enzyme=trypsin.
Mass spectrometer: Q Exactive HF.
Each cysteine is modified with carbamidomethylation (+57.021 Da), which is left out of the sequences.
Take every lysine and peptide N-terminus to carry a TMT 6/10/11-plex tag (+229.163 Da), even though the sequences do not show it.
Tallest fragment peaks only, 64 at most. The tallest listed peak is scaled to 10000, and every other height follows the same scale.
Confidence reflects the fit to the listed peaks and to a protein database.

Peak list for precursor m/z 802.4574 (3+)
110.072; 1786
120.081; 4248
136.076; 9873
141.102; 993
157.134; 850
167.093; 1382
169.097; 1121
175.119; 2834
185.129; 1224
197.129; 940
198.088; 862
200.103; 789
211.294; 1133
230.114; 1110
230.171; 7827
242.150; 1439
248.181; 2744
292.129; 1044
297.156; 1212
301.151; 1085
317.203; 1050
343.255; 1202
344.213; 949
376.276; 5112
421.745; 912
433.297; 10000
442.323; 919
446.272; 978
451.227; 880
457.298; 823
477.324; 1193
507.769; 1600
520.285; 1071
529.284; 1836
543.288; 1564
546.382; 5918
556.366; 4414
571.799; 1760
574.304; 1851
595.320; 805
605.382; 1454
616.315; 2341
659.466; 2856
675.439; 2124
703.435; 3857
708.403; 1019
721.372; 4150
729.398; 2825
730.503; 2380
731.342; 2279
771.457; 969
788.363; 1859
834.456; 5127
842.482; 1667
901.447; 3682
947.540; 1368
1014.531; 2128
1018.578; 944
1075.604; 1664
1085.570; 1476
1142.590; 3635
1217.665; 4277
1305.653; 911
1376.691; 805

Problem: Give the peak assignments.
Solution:
m/z 175.119: y1 +R
m/z 595.320: y5
m/z 708.403: y6 +L
m/z 1217.665: y11
m/z 344.213: b1 +N
m/z 574.304: b3 +TE
m/z 721.372: b4 +F
m/z 834.456: b5 +L
m/z 947.540: b6 +L
m/z 1018.578: b7 +A
m/z 1075.604: b8 +G
m/z 242.150: int. LAG
m/z 297.156: int. PAQ
m/z 120.081: Imm-F
m/z 136.076: Imm-Y
m/z 230.171: whole tag

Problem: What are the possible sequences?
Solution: NTEFLLAGLPAQNVLLYGSR (highly likely)

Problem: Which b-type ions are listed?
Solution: b1, b3, b4, b5, b6, b7 and b8.